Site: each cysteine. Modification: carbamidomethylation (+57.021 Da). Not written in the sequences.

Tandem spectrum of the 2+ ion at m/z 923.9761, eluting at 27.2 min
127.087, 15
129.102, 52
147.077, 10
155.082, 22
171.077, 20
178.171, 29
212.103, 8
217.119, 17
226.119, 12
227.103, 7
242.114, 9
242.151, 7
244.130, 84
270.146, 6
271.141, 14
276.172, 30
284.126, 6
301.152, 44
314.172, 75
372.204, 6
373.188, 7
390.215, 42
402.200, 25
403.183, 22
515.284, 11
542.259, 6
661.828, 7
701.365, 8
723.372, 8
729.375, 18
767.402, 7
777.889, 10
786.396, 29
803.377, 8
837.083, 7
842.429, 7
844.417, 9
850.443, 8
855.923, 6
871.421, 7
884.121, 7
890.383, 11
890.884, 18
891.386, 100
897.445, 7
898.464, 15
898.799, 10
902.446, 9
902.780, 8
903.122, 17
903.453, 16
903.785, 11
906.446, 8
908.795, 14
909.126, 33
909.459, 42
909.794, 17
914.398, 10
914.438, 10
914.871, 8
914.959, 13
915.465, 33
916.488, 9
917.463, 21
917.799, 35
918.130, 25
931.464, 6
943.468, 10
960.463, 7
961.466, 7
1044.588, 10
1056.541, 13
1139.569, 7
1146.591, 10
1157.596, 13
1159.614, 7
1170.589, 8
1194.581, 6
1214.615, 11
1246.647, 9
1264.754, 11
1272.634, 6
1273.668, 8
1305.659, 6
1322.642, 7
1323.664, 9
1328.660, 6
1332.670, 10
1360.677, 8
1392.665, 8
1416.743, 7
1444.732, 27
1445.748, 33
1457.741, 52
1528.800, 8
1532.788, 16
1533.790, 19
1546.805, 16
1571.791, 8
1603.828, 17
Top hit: FKNPNSDKSKWLTGPQ
ID confidence: almost certain
Competing matches: none close
Elemental formula: C83H127N23O25
Calculated mass: 1845.9373 Da
Precursor error: +0.2 ppm
Matched intensity: 38%
Bonds covered: 14 of 15
Protein match: Enolase 1 (ENO1, P00924)
Position in protein: 263-278
Species: Saccharomyces cerevisiae
Stretches of unproven order: S9-K10
Peak labels:
y1	147.077
y2-H2O	226.119
y2-NH3	227.103
y2	244.130
b2	276.172
y3-NH3	284.126
y3	301.152
b3-H2O	372.204
b3-NH3	373.188
b3	390.215
y4	402.200
y5	515.284
int PNSDK	542.259
y6	701.365
y13++	729.375
y14-NH3++	777.889
y14++	786.396
b7	803.377
b15-NH3++	842.429
y15++	850.443
b8-NH3	914.438
parent-NH3++	915.465
y8	916.488
b8	931.464
y9	1044.588
b10	1146.591
y10	1159.614
y11	1246.647
b11	1332.670
y12	1360.677
b12	1445.748
y13	1457.741
b13-H2O	1528.800
b13	1546.805
y14	1571.791
b14	1603.828

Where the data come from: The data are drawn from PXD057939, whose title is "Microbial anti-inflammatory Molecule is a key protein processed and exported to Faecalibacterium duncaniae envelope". The sample was sourced from Faecalibacterium duncaniae. Enzyme field: none; sample not digested. Acquired on Orbitrap Fusion Lumos with HCD.